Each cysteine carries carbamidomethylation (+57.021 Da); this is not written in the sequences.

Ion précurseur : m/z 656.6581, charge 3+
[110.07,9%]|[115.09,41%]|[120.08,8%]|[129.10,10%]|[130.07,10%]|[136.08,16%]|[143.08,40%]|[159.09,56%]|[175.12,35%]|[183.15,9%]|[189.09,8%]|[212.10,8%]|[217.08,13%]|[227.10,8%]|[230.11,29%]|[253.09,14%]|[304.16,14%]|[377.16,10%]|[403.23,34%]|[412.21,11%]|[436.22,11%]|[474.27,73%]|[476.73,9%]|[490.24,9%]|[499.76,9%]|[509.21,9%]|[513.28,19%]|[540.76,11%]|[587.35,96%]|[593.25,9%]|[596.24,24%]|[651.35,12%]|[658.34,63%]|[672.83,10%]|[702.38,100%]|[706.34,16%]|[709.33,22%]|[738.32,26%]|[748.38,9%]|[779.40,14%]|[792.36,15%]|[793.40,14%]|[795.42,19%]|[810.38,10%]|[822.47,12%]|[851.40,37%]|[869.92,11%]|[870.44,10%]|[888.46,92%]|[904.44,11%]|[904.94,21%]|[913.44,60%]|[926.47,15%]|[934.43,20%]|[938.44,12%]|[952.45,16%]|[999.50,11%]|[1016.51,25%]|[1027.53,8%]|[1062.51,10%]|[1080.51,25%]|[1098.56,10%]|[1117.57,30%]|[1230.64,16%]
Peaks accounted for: imm. H (110.07), a2 (115.09), b2 (143.08), imm. W (159.09), y1 (175.12), b3-H2O (212.10), b3 (230.11), int(DH) (253.09), y2 (304.16), y3 (403.23), y7-NH3²⁺ (436.22), y4 (474.27), y8-H2O²⁺ (499.76), y5 (587.35), y6 (702.38), b8 (738.32), y12²⁺ (748.38), b9 (851.40), y15²⁺ (869.92), y7 (888.46), y16-H2O²⁺ (904.44), y16-NH3²⁺ (904.94), y16²⁺ (913.44), b10-H2O (934.43), b10 (952.45), y8 (1016.51), b11 (1080.51), y9 (1117.57), y10 (1230.64)
ID: AASGADHQITQWDLAVER
How sure: confident, 99%
PTMs: none; Calculated mass: 1966.9497 Da; Mass error: +1.4 ppm; Intensity explained: 67%; Source protein: Glutamate-rich WD repeat-containing protein 1 (GRWD1, Q9BQ67); Neutral mass: 1966.952 Da; Residues whose order the peaks leave open: G4-D6, H7-Q8

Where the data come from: The specimen is from Homo sapiens. Tandem mass spectra were obtained by HCD.